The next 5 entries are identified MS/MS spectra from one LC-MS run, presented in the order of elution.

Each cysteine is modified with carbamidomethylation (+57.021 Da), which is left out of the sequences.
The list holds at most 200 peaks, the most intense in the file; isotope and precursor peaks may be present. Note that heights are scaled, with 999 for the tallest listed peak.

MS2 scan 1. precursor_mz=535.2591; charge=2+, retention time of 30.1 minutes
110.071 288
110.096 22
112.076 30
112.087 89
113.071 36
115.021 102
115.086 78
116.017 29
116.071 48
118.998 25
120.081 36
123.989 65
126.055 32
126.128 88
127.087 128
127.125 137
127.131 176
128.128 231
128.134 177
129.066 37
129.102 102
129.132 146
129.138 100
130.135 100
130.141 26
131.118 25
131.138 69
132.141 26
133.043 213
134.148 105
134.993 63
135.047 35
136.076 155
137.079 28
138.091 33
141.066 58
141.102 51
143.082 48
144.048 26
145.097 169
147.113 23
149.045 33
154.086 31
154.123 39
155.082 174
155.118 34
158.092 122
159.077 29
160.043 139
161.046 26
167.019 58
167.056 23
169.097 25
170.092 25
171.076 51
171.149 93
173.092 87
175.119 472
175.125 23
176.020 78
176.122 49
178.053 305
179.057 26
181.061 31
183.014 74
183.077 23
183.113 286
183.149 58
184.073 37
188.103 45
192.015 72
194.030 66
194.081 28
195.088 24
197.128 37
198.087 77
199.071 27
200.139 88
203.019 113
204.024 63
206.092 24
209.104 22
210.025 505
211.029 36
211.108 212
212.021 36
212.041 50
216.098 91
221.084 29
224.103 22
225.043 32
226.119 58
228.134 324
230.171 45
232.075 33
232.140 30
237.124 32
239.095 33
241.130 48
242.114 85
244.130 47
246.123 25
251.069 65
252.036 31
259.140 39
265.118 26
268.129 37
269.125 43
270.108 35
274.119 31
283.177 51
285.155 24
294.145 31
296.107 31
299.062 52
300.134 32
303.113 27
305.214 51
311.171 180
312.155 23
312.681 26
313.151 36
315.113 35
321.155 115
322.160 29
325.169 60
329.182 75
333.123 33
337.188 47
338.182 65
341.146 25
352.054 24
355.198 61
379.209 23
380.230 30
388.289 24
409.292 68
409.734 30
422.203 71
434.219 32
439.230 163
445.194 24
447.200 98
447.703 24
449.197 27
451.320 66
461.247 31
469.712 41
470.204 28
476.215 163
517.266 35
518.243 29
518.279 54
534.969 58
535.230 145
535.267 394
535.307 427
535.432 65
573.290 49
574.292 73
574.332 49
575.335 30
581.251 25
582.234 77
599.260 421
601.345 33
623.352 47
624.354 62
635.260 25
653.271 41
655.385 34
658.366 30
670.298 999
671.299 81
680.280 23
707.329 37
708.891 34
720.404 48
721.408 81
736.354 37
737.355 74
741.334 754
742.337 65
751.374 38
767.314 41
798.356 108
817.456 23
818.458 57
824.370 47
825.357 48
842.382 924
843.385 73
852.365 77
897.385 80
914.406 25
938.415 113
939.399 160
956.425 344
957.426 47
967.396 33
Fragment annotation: y1 (175.119); y2 (338.182); y3 (439.230); y4 (599.260); y4++ (300.134); y5 (670.298); y6 (741.334); y7 (842.382); y8 (956.425); b2 (228.134); b3 (329.182); y1-NH3 (158.092); y2-NH3 (321.155); y3-NH3 (422.203); y4-H2O (581.251); y4-NH3 (582.234); y5-NH3 (653.271); y7-H2O (824.370); y7-NH3 (825.357); y8-H2O (938.415); y8-NH3 (939.399); y8-H2O++ (469.712); y8-NH3++ (470.204); b2-NH3 (211.108); b3-H2O (311.171); b3-NH3 (312.155); a2 (200.139); internal AA-CO (115.086); internal AA (143.082); internal TA-CO (145.097); internal TA-H2O (155.082); internal TA (173.092); internal NT-CO (188.103); internal NT-H2O (198.087); internal NT (216.098); internal TAA-H2O (226.119); internal AC (232.075); internal TY-CO (237.124); internal TAA (244.130); internal TY (265.118); internal AAC (303.113); internal ACT-H2O (315.113); internal ACT (333.123); immonium R-NH3 (112.087); immonium C(cam) (133.043); immonium Y (136.076); immonium Y iso1 (137.079); y1 iso1 (176.122); y2-NH3 iso1 (322.160); y5 iso1 (671.299); y6 iso1 (742.337); y7 iso1 (843.385); y8 iso1 (957.426)
Likeliest peptide: LNTAACTYR (0.99)
Monoisotopic mass: 1068.5022 Da | Precursor mass error: +1.3 ppm | Matched intensity: 45% | Bond coverage: 8 of 8 | Protein's organism: Mus musculus

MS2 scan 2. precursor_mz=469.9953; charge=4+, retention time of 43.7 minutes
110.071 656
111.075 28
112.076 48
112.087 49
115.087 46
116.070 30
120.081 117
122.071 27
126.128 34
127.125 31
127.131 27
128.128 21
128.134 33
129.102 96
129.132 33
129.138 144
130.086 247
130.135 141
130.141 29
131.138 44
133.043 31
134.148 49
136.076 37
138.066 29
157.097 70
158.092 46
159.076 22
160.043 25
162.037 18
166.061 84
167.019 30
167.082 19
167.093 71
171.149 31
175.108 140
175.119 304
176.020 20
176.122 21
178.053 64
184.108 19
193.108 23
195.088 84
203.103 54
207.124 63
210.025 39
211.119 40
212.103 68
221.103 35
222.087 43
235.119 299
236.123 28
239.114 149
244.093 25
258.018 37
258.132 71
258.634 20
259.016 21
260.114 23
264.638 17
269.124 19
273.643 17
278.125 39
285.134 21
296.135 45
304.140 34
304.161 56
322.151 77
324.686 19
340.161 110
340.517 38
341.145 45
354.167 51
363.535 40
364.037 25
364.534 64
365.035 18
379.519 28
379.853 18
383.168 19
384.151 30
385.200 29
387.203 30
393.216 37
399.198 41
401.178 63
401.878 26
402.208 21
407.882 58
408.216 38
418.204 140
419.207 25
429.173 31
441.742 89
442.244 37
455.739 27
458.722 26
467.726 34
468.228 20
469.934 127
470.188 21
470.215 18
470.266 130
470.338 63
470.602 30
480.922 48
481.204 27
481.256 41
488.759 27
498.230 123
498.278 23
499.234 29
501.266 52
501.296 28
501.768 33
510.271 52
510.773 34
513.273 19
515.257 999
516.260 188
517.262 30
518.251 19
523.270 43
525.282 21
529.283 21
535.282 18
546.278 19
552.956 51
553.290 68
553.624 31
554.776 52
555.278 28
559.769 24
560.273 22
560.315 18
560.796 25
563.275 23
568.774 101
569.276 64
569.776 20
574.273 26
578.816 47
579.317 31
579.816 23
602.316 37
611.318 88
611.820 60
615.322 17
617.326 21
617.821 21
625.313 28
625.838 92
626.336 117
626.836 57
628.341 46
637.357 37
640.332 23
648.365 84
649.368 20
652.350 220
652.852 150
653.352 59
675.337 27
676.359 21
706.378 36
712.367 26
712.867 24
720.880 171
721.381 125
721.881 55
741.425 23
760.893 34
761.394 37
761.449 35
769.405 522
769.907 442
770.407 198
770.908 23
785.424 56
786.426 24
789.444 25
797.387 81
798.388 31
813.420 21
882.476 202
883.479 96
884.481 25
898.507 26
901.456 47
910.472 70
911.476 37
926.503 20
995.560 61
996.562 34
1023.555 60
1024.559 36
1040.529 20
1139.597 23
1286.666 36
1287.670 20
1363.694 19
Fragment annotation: y1 (175.119); y2 (304.161); y3 (418.204); y4 (515.257); y4++ (258.132); y5 (628.341); y6 (741.425); y7 (901.456); y8++ (529.283); y9++ (578.816); y10++ (652.350); y11++ (720.880); y11+++ (480.922); y12++ (769.405); y12+++ (513.273); b2 (203.103); b3 (340.161); b5 (574.273); b8++ (488.759); b9++ (568.774); b9+++ (379.519); b10++ (625.313); y1-NH3 (158.092); y3-NH3 (401.178); y4-NH3 (498.230); y5-NH3 (611.318); y8-NH3 (1040.529); y9-NH3 (1139.597); y10-NH3 (1286.666); y11-NH3++ (712.367); y12-NH3++ (760.893); b3-H2O (322.151); b9-H2O++ (559.769); a2 (175.108); a5 (546.278); internal PN-CO (184.108); internal HP-CO (207.124); internal TH-CO (211.119); internal PN (212.103); internal TH-H2O (221.103); internal HP (235.119); internal TH (239.114); internal NE (244.093); internal HF (285.134); internal PNE (341.145); internal CII (387.203); internal PHFV (481.256); internal FVRC (563.275); internal PHFVR (637.357); internal PHFVRC (797.387); immonium H (110.071); immonium R-NH3 (112.087); immonium F (120.081); immonium C(cam) (133.043); immonium H iso1 (111.075); y1 iso1 (176.122); internal HP iso1 (236.123); y4++ iso1 (258.634); b9+++ iso1 (379.853); y3 iso1 (419.207); y4-NH3 iso1 (499.234); y4 iso1 (516.260); y4 iso2 (517.262); b9-H2O++ iso1 (560.273); b9++ iso1 (569.276); b9++ iso2 (569.776); y9++ iso1 (579.317); y9++ iso2 (579.816); y10++ iso1 (652.852); y10++ iso2 (653.352); y11-NH3++ iso1 (712.867); y11++ iso1 (721.381); y11++ iso2 (721.881); y12-NH3++ iso1 (761.394); y12++ iso1 (769.907); y12++ iso2 (770.407); y12++ iso3 (770.908); internal PHFVRC iso1 (798.388); y10-NH3 iso1 (1287.670)
Likeliest peptide: TTHPHFVRCIIPNER (0.99)
Monoisotopic mass: 1875.9526 Da | Precursor mass error: -0.3 ppm | Matched intensity: 58% | Bond coverage: 13 of 14 | Protein's organism: Mus musculus

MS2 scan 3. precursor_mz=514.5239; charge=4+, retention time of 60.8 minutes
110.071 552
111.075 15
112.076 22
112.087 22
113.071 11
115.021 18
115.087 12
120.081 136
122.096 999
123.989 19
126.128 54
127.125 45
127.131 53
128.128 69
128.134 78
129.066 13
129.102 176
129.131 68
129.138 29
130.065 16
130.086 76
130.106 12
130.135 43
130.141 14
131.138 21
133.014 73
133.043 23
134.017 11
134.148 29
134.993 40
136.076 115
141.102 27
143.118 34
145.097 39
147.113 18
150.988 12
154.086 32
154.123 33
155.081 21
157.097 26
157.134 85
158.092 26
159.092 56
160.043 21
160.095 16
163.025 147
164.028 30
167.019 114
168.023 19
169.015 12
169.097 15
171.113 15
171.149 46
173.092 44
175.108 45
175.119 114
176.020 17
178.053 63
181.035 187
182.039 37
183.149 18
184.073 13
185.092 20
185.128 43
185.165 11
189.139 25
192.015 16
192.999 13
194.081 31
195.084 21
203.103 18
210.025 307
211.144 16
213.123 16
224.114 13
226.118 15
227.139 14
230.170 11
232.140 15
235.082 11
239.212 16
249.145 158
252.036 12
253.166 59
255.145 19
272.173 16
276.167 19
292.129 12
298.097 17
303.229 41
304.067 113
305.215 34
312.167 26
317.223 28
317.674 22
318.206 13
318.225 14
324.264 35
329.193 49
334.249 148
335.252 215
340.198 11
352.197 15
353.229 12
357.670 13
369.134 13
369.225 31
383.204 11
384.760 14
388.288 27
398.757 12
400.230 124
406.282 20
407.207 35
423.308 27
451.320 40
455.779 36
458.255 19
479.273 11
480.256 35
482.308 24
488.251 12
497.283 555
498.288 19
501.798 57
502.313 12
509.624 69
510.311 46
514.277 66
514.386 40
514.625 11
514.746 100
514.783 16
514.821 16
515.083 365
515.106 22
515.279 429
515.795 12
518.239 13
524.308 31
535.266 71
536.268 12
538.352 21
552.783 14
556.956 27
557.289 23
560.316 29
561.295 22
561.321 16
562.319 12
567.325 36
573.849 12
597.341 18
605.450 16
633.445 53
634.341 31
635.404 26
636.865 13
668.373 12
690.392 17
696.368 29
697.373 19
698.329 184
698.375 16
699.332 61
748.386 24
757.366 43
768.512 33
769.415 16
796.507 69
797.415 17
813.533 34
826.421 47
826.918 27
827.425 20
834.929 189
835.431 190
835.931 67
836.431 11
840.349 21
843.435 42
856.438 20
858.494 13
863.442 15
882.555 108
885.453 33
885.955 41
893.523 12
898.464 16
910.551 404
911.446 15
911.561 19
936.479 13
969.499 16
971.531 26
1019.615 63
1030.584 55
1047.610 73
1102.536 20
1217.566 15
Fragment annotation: y1 (175.119); y2 (276.167); y3 (407.207); y4 (535.266); y5 (698.329); y6 (826.421); y8 (1102.536); y9 (1217.566); y13++ (834.929); y13+++ (556.956); y14++ (885.453); b2 (185.128); y1-NH3 (158.092); y4-NH3 (518.239); a2 (157.134); immonium R-NH3 (112.087); immonium F (120.081); immonium Y (136.076); y4 iso1 (536.268); y13+++ iso1 (557.289); y5 iso1 (699.332); y6 iso1 (827.425); y13++ iso1 (835.431); y13++ iso2 (835.931); y13++ iso3 (836.431); y14++ iso1 (885.955)
Likeliest peptide: LATTPVRVDEFKYQMTR (0.90)
Monoisotopic mass: 2054.0619 Da | Precursor mass error: +2.2 ppm | Matched intensity: 15% | Bond coverage: 11 of 16 | Protein's organism: Mus musculus

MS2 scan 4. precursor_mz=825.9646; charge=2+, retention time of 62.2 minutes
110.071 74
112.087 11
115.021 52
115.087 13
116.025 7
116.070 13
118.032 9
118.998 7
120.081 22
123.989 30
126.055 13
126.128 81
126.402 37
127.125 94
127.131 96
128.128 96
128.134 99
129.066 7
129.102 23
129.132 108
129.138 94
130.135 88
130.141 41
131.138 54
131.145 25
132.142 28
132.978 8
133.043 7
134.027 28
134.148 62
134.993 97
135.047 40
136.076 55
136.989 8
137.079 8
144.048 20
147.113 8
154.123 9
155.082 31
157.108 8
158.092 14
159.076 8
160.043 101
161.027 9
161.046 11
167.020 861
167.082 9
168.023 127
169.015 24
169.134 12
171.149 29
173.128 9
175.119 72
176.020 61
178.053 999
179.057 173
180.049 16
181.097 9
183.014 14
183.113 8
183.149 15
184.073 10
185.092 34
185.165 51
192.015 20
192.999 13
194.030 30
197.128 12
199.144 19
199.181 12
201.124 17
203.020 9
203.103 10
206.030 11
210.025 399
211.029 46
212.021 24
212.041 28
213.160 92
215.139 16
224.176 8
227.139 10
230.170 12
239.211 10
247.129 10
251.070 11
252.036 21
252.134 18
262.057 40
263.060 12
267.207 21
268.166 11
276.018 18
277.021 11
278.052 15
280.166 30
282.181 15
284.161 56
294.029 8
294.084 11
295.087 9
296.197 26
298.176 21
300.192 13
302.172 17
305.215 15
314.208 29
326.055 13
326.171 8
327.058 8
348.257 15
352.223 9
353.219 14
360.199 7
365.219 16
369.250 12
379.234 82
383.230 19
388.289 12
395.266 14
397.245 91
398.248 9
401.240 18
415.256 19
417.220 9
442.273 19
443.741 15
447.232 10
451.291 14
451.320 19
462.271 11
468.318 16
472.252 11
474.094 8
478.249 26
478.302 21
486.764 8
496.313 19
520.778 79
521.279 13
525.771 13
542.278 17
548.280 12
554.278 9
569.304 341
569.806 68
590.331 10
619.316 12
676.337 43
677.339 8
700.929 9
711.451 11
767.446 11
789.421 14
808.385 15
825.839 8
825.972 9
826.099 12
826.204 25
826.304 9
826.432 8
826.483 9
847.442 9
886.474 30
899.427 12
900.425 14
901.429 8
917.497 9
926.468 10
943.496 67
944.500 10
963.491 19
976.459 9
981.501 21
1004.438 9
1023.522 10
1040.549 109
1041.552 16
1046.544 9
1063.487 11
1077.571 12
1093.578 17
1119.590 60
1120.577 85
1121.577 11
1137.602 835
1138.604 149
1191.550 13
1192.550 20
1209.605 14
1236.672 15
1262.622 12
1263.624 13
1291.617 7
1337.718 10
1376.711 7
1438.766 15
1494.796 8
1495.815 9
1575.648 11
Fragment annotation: y1 (175.119); y3 (360.199); y4 (447.232); y5 (548.280); y6 (619.316); y7 (676.337); y8 (789.421); y9 (886.474); y9++ (443.741); y10 (943.496); y10++ (472.252); y11 (1040.549); y11++ (520.778); y12 (1137.602); y12++ (569.304); y13 (1236.672); y14 (1337.718); y15 (1438.766); b2 (213.160); b3 (314.208); b4 (415.256); y1-H2O (157.108); y1-NH3 (158.092); y10-NH3 (926.468); y11-NH3 (1023.522); y12-H2O (1119.590); y12-NH3 (1120.577); b3-H2O (296.197); b4-H2O (397.245); b5-H2O (496.313); a2 (185.165); internal PPG (252.134); internal GPL (268.166); internal TVP-H2O (280.166); internal TTV-H2O (284.161); internal TVP (298.176); internal TTV (302.172); internal PGPL (365.219); internal PPGPL (462.271); immonium R-NH3 (112.087); b4-H2O iso1 (398.248); y11++ iso1 (521.279); y12++ iso1 (569.806); y7 iso1 (677.339); y10 iso1 (944.500); y11 iso1 (1041.552); y12-NH3 iso1 (1121.577); y12 iso1 (1138.604)
Likeliest peptide: VLTTVPPGPLGATSGQR (0.99)
Monoisotopic mass: 1649.9101 Da | Precursor mass error: +2.8 ppm | Matched intensity: 31% | Bond coverage: 14 of 16 | Protein's organism: Mus musculus

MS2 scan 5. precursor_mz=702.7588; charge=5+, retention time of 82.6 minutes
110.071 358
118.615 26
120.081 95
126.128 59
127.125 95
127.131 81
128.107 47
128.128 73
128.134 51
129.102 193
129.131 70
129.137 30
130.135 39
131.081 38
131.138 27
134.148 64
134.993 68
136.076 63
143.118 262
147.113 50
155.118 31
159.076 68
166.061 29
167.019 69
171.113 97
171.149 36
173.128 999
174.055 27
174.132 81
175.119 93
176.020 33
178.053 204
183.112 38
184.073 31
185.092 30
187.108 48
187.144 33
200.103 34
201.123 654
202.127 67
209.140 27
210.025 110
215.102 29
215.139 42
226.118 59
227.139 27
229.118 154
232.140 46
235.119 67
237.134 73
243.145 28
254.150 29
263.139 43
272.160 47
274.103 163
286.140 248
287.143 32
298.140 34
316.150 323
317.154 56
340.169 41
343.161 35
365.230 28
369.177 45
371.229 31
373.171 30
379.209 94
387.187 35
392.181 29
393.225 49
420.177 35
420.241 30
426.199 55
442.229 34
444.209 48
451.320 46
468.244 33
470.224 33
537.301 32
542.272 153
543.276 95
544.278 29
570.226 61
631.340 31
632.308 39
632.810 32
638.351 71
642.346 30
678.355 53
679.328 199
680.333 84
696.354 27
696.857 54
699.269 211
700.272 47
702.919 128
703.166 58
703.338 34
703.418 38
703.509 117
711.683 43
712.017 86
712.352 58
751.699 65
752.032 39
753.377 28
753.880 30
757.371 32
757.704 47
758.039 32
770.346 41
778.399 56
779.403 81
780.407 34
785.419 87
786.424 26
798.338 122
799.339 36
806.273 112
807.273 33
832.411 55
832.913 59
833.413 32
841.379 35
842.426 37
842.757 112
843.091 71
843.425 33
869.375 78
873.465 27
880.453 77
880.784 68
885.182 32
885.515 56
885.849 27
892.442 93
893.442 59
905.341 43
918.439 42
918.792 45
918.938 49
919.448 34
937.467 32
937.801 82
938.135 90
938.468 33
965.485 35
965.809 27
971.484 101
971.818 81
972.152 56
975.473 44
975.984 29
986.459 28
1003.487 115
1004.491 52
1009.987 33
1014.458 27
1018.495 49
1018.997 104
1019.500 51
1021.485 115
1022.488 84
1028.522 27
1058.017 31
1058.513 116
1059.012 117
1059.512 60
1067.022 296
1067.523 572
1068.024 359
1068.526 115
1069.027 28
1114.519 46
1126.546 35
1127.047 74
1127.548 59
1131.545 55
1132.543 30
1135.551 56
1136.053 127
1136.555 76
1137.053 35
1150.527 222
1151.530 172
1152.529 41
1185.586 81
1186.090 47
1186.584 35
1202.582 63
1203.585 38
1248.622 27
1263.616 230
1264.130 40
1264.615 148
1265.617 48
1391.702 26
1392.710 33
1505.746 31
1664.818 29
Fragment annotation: y1 (175.119); y2 (232.140); y3 (379.209); y4 (542.272); y5 (679.328); y5++ (340.169); y6 (778.399); y7 (892.442); y8 (1021.485); y9 (1150.527); y10 (1263.616); y10++ (632.308); y11 (1391.702); y11++ (696.354); y12 (1505.746); y12++ (753.377); y14++ (832.411); y16++ (918.439); y18++ (1018.495); y19++ (1067.022); y19+++ (711.683); y20++ (1135.551); y20+++ (757.371); y23+++ (842.426); y26+++ (937.467); b2 (201.123); b3 (316.150); y18-NH3++ (1009.987); y19-H2O++ (1058.017); y19-NH3++ (1058.513); y20-H2O++ (1126.546); y20-NH3++ (1127.047); b2-H2O (183.112); b3-H2O (298.140); b5-H2O (468.244); a2 (173.128); internal TG-CO (131.081); internal LG-CO (143.118); internal TG (159.076); internal LG (171.113); internal PS (185.092); internal VD-CO (187.108); internal LT-CO (187.144); internal VH-CO (209.140); internal VD (215.102); internal LT (215.139); internal DL (229.118); internal HP (235.119); internal VH (237.134); internal NK (243.145); internal GLT-H2O (254.150); internal GLT (272.160); internal TGD (274.103); internal DLG (286.140); internal ENV (343.161); internal KLE (371.229); internal SLGD (373.171); internal LTGD (387.187); internal GVVH (393.225); internal PSLGD (470.224); immonium H (110.071); immonium F (120.081); immonium Y (136.076); a2 iso1 (174.132); b2 iso1 (202.127); internal DLG iso1 (287.143); b3 iso1 (317.154); y4 iso1 (543.276); y4 iso2 (544.278); y10++ iso1 (632.810); y5 iso1 (680.333); y19+++ iso1 (712.017); y19+++ iso2 (712.352); y12++ iso1 (753.880); y20+++ iso1 (757.704); y20+++ iso2 (758.039); y14++ iso1 (832.913); y14++ iso2 (833.413); y7 iso1 (893.442); y16++ iso1 (918.938); y16++ iso2 (919.448); y26+++ iso1 (937.801); y26+++ iso2 (938.135); y26+++ iso3 (938.468); y18++ iso1 (1018.997); y18++ iso2 (1019.500); y8 iso1 (1022.488); y19-NH3++ iso1 (1059.012); y19-NH3++ iso2 (1059.512); y19++ iso1 (1067.523); y19++ iso2 (1068.024); y19++ iso3 (1068.526); y20-NH3++ iso1 (1127.548); y20++ iso1 (1136.053); y20++ iso2 (1136.555); y20++ iso3 (1137.053); y9 iso1 (1151.530); y9 iso2 (1152.529); y10 iso1 (1264.615); y10 iso2 (1265.617); y11 iso1 (1392.710)
Likeliest peptide: TVDLGLTGDLGVVHPSLGDSANKLEENVHYFGR (0.99)
Monoisotopic mass: 3508.7587 Da | Precursor mass error: -0.3 ppm | Matched intensity: 65% | Bond coverage: 21 of 32 | Protein's organism: Mus musculus

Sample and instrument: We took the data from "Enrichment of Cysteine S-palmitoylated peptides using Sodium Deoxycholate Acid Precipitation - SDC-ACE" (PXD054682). Species listed for the study: Acyrthosiphon pisum and Mus musculus. Recorded for this sample: material: tissue membrane protein fraction (pooled TMT mix of six tissues); tmt channels: kidney, heart, brain, liver, brown adipose tissue, white adipose tissue (2 replicates each), tissue mixture; extract: SDC-ACE enriched de-palmitoylated peptides; method: TMTpro labelling, high pH RP fractionation, Orbitrap Exploris 480, HCD; fraction: high pH fraction 01. Peptides were produced with trypsin as the protease. Fragmentation | HCD.